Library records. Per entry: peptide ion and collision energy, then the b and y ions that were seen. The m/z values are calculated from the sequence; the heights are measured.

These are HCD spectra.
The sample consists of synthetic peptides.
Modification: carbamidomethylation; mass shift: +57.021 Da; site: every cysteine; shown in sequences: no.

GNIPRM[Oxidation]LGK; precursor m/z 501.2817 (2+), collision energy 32
peak 172.072 I=1.000 b2; peak 717.408 I=0.810 y6; peak 359.207 I=0.290 y6++; peak 204.134 I=0.180 y2; peak 147.113 I=0.140 y1; peak 415.749 I=0.130 y7++; peak 285.156 I=0.110 b3; peak 472.771 I=0.110 y8++;
peak 855.451 I=0.080 b8; peak 798.429 I=0.060 b7; peak 830.492 I=0.050 y7; peak 620.355 I=0.040 y5; peak 685.345 I=0.040 b6; peak 317.218 I=0.030 y3; peak 464.254 I=0.030 y4; peak 538.310 I=0.030 b5

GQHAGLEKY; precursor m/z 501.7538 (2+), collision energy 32
peak 693.331 I=1.000 b7; peak 409.214 I=0.870 y7++; peak 323.146 I=0.850 b3; peak 564.289 I=0.800 b6; peak 310.176 I=0.730 y2; peak 817.420 I=0.600 y7; peak 182.081 I=0.570 y1; peak 680.361 I=0.540 y6;
peak 394.183 I=0.520 b4; peak 451.205 I=0.390 b5; peak 609.324 I=0.350 y5; peak 186.087 I=0.310 b2; peak 439.219 I=0.140 y3; peak 821.426 I=0.090 b8; peak 411.217 I=0.070 b8++; peak 552.303 I=0.040 y4

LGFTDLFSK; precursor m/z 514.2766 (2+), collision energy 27
peak 914.462 I=1.000 y8; peak 710.372 I=0.550 y6; peak 857.440 I=0.500 y7; peak 171.113 I=0.290 b2; peak 609.324 I=0.240 y5; peak 429.224 I=0.230 y7++; peak 234.145 I=0.130 y2; peak 381.213 I=0.110 y3;
peak 494.297 I=0.100 y4; peak 318.181 I=0.070 b3; peak 147.113 I=0.040 y1; peak 534.256 I=0.040 b5; peak 419.229 I=0.030 b4; peak 647.340 I=0.020 b6